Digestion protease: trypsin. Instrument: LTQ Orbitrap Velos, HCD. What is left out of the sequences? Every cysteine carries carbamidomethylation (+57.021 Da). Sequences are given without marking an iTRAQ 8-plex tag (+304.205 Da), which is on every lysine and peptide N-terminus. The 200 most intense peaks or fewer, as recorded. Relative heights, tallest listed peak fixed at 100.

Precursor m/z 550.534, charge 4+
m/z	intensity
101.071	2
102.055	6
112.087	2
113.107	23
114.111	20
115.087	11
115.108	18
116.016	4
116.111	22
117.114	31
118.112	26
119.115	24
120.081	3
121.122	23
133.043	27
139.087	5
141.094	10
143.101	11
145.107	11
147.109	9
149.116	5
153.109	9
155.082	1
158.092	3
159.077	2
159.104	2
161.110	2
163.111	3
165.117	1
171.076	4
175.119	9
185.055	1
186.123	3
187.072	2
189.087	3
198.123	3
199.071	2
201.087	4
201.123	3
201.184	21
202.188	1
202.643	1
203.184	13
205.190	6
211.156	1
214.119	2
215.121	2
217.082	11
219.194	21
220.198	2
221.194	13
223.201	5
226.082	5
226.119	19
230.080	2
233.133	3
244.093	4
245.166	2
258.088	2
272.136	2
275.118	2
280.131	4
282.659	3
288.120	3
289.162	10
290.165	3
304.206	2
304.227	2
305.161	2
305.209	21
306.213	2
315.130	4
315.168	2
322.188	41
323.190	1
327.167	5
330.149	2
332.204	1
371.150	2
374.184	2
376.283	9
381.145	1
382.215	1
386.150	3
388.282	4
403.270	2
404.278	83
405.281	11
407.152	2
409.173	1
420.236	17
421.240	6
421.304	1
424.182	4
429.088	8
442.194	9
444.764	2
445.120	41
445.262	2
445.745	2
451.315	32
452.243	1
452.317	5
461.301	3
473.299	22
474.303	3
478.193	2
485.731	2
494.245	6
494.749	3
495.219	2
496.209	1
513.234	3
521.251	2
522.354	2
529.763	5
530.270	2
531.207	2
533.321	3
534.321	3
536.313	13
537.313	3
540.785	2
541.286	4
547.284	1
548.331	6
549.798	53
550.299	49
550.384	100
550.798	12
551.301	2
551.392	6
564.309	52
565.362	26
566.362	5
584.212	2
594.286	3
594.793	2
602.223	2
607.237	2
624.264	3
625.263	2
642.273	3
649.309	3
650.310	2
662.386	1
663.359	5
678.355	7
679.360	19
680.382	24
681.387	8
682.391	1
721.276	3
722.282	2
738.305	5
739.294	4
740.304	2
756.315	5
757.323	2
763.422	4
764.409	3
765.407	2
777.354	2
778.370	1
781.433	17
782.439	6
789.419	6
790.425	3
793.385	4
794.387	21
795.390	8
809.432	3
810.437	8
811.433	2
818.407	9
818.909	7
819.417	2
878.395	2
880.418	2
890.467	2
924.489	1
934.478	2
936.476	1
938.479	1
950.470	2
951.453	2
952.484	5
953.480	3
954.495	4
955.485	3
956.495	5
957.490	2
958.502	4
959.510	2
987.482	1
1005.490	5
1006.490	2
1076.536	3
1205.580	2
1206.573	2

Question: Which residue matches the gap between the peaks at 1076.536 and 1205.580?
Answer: Gap of 129.044 observed, consistent with residue mass 129.043 for glutamate (E).

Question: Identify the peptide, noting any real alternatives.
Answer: VCPQTDAENVTDNK
How sure: 99%

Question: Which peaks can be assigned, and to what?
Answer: 451.32 -> y1; 565.36 -> y2; 680.38 -> y3; 781.43 -> y4; 818.41 -> y12(2+); 404.28 -> b1; 564.31 -> b2; 789.42 -> b4; 890.47 -> b5; 1005.49 -> b6; 1076.54 -> b7; 1205.58 -> b8; 548.33 -> y2-NH3; 663.36 -> y3-NH3; 763.42 -> y4-H2O; 764.41 -> y4-NH3; 382.22 -> y4-H2O(2+); 987.48 -> b6-H2O; 376.28 -> a1; 536.31 -> a2; 288.12 -> int. TDA; 315.13 -> int. AEN; 315.17 -> int. NVT; 327.17 -> int. PQT; 386.15 -> int. CPQ; 442.19 -> int. PQTD; 513.23 -> int. PQTDA; 642.27 -> int. PQTDAE; 101.07 -> immonium Q; 102.06 -> immonium E; 133.04 -> immonium C(cam); 305.21 -> cleaved tag; 113.11 -> tag reporter; 114.11 -> tag reporter; 115.11 -> tag reporter; 116.11 -> tag reporter; 117.11 -> tag reporter; 118.11 -> tag reporter; 119.12 -> tag reporter; 121.12 -> tag reporter; 306.21 -> cleaved tag iso1; 405.28 -> b1 iso1; 452.32 -> y1 iso1; 537.31 -> a2 iso1; 566.36 -> y2 iso1; 681.39 -> y3 iso1; 682.39 -> y3 iso2; 765.41 -> y4-NH3 iso1; 782.44 -> y4 iso1; 790.43 -> b4 iso1; 818.91 -> y12(2+) iso1; 819.42 -> y12(2+) iso2; 1006.49 -> b6 iso1; 1206.57 -> b8 iso1

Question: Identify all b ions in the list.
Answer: b1, b2, b4, b5, b6, b7 and b8.

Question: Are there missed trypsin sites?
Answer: Zero.